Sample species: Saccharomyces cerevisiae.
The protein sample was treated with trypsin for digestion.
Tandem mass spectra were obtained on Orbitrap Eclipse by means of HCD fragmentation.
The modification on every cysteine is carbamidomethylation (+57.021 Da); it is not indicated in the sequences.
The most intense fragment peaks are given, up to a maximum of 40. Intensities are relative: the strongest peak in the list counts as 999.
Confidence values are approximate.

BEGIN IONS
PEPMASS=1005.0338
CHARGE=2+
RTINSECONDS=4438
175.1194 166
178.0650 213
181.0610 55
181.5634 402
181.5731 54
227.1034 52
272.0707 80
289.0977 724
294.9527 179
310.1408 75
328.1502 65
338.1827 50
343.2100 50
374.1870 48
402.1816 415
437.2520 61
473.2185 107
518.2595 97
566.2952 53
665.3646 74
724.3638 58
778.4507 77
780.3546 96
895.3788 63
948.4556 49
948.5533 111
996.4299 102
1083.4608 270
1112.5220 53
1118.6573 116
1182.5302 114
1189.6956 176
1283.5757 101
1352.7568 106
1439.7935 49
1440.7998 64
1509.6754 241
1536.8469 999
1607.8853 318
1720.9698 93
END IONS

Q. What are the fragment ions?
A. 175.12 [y1]; 338.18 [y2]; 437.25 [y3]; 566.30 [y4]; 665.36 [y5]; 778.45 [y6]; 948.55 [y7]; 1118.66 [y8]; 1189.70 [y9]; 1352.76 [y10]; 1439.79 [y11]; 1536.85 [y12]; 1607.89 [y13]; 1720.97 [y14]; 289.10 [b2]; 402.18 [b3]; 473.22 [b4]; 272.07 [b2-NH3]; 374.19 [a3]; 1440.80 [y11 isotope]

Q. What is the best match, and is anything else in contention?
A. CQIAPSYAK(+42.01)K(+42.01)IVEVYR
ID confidence: 90%
Could also be: n/a

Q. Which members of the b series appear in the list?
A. b2, b3 and b4.

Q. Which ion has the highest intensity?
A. The ion y12 gives the peak at m/z 1536.8469; it corresponds to the last 12 residues (PSYAKKIVEVYR), charge 1+.